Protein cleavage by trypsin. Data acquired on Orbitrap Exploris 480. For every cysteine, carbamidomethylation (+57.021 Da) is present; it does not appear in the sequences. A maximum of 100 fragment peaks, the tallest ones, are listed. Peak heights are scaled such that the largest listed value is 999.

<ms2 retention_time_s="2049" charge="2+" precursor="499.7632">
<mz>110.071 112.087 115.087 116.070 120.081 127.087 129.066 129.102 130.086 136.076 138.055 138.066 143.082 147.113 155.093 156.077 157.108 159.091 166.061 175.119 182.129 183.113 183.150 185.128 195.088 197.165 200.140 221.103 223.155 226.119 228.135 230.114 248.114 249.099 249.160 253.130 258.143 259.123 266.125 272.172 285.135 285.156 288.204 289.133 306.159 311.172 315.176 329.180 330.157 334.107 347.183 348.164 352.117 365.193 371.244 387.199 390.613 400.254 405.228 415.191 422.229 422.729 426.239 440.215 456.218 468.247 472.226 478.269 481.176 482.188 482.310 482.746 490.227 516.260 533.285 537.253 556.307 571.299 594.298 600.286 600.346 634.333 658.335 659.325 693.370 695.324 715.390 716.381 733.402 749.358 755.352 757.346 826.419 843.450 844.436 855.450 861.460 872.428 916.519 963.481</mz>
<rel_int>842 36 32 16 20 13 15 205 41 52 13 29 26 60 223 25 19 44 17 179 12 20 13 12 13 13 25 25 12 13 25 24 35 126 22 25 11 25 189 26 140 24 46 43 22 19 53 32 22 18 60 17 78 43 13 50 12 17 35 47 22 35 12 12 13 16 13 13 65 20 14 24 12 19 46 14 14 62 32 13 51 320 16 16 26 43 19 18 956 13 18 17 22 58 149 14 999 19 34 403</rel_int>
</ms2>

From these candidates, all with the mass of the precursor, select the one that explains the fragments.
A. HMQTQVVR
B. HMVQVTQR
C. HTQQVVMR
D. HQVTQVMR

The answer is D. Matched b and y ions stand at 2 for A, 2 for B, 8 for C and 11 for D.

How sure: 99%
Assignments: y7 (861.460) | y6 (733.402) | imm(H) (110.071) | y5 (634.333) | b2 (266.125) | y1 (175.119) | y7-NH3 (844.436) | b2-NH3 (249.099) | y7-H2O (843.450) | y4 (533.285) | y2-NH3 (289.133) | b3 (365.193) | imm(R-NH3) (112.087) | y3 (405.228) | b2-H2O (248.114) | int QVT (329.180) | b5 (594.298) | b6 (693.370) | int QV-CO (200.140) | int QV (228.135) | int TQ (230.114) | y2 (306.159) | y7-H2O^2 (422.229) | y1-H2O (157.108) | int QVT-H2O (311.172) | y4-NH3 (516.260) | y6-H2O (715.390) | y6-NH3 (716.381) | b3-NH3 (348.164)